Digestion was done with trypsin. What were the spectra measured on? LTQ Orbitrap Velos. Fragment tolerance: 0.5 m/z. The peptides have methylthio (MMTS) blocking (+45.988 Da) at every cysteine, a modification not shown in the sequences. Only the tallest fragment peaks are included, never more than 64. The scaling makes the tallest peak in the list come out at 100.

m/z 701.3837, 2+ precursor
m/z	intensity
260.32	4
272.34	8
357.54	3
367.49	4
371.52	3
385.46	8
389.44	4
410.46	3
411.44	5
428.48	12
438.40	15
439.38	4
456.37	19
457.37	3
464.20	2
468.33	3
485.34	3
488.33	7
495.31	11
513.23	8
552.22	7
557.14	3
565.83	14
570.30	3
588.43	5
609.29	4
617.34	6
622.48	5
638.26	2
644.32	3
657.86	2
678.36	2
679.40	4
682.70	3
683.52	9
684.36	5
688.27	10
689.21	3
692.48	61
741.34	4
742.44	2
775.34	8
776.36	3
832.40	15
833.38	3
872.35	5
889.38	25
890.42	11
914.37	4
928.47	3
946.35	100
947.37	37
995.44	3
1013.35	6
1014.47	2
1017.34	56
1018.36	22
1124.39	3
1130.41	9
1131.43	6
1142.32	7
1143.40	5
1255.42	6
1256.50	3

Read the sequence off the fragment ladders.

The precursor ion (m/z 701.3837, charge 2+) has a neutral mass of 1400.753 Da.

The y series is read from the C-terminus and starts from water plus a proton (19.018):
y ion 488.33: +469.31 = unidentified residues
y ion 617.34: +129.01 = E
y ion 688.27: +70.93 = A
y ion 775.34: +87.07 = S
y ion 832.40: +57.06 = G
y ion 889.38: +56.98 = G
y ion 946.35: +56.97 = G
y ion 1017.34: +70.99 = A
y ion 1130.41: +113.07 = L/I
Gap from the last y ion to MH+: 271.35 = a gap, perhaps D + R

b ions in order from the N-terminus, measured from a proton (1.007):
b ion 456.37: +455.36 = unidentified residues
b ion 513.23: +56.86 = G
b ion 570.30: +57.07 = G
b ion 914.37: +344.07 = unidentified residues
b ion 1013.35: +98.98 = V
Subtracting water and the last b ion from MH+: 370.40 = unidentified residues

The steps fix {271.35}LAGGGSAEV{370.40}, where a mass stands for residues that they leave open. Any L could be I.

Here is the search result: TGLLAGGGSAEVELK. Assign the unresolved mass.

- TGL: calculated 271.153, observed 271.35
- ELK: calculated 370.222, observed 370.40
Calculated mass 1400.751 Da; observed 1400.753 Da.

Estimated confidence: confident, 99%
Peaks accounted for: 488.33 y4, 617.34 y5, 688.27 y6, 775.34 y7, 832.40 y8, 889.38 y9, 946.35 y10, 1017.34 y11, 1130.41 y12, 565.83 y12^2, 456.37 b5, 513.23 b6, 570.30 b7, 914.37 b11, 1013.35 b12, 872.35 y9-17, 928.47 y10-18, 438.40 b5-18, 495.31 b6-18, 552.22 b7-18, 609.29 b8-18, 995.44 b12-18, 1124.39 b13-18, 485.34 a6, 692.48 parent-18^2, 439.38 b5-18+i, 457.37 b5+i, 689.21 y6+i, 776.36 y7+i, 833.38 y8+i, 890.42 y9+i, 947.37 y10+i, 1014.47 b12+i, 1018.36 y11+i, 1131.43 y12+i